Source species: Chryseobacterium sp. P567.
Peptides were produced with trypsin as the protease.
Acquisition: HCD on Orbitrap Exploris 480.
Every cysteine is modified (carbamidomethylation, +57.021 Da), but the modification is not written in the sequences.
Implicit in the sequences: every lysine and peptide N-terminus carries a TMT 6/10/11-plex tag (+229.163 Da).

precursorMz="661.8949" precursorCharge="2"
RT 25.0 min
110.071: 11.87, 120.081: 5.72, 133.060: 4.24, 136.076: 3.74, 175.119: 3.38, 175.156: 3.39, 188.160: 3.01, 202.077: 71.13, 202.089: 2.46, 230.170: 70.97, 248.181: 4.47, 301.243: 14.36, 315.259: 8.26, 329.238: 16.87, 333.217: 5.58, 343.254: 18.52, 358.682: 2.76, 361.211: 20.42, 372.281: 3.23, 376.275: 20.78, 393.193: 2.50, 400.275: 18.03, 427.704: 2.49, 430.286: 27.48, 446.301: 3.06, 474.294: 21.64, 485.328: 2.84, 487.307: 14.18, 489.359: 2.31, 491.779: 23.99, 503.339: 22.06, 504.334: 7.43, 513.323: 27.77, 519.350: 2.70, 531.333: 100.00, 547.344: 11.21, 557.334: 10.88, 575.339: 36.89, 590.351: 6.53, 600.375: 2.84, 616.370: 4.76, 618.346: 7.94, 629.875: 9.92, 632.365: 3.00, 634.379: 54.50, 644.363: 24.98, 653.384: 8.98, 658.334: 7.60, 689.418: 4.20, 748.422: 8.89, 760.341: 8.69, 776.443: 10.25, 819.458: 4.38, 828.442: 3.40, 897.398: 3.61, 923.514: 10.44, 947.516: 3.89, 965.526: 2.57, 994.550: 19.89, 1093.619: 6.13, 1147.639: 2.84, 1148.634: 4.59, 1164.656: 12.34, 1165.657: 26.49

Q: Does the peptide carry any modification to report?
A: No, none.

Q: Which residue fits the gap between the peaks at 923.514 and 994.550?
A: Observed difference: 71.036. Matching residue: alanine (A). Residue mass: 71.037.

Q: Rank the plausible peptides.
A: VAFSNAQK
Confidence in the match: confident
Close rivals: none in contention

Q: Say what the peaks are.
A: 120.081: F immonium, 230.170: cleaved tag, 301.243: a1, 329.238: b1, 372.281: a2, 376.275: y1, 400.275: b2, 487.307: y2-17, 504.334: y2, 519.350: a3, 547.344: b3, 616.370: b4-18, 634.379: b4, 653.384: parent-17^2, 689.418: y4, 748.422: b5, 776.443: y5, 819.458: b6, 923.514: y6, 947.516: b7, 994.550: y7

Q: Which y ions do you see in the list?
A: y1, y2, y4, y5, y6 and y7.